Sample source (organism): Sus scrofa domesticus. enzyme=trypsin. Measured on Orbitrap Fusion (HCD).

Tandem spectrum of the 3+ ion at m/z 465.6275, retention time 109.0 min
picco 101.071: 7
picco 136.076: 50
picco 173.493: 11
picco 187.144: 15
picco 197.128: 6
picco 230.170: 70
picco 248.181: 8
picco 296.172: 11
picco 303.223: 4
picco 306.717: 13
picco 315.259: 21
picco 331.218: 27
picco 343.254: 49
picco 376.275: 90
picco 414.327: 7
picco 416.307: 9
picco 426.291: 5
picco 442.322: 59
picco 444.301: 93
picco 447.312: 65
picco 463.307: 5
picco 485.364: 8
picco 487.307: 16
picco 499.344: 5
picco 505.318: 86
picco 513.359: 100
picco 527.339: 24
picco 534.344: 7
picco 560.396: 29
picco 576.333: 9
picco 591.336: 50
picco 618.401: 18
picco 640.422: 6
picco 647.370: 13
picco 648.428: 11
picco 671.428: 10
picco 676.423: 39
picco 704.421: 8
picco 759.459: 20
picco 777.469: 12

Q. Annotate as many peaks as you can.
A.
m/z 513.359: b_3
m/z 376.275: y_1
m/z 505.318: y_2
m/z 230.170: intact tag
m/z 442.322: b_2
m/z 136.076: imm(Y)
m/z 343.254: b_1
m/z 676.423: b_4
m/z 315.259: a_1
m/z 759.459: b_5-H2O
m/z 618.401: y_3
m/z 487.307: y_2-H2O
m/z 777.469: b_5
m/z 648.428: a_4
m/z 485.364: a_3
m/z 414.327: a_2

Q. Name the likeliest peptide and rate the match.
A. [TMT6plex]-IVAYTIEK[TMT6plex]
Probability: 99%

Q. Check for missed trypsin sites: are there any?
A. No site was missed.

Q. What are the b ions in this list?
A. b1, b2, b3, b4 and b5.

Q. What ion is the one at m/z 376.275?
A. m/z 376.275 = y_1; the last residue (K), charge 1+.

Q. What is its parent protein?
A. Titin (A0A480SN35), residues 22661 to 22668 (other genes whose proteins hold it: 18).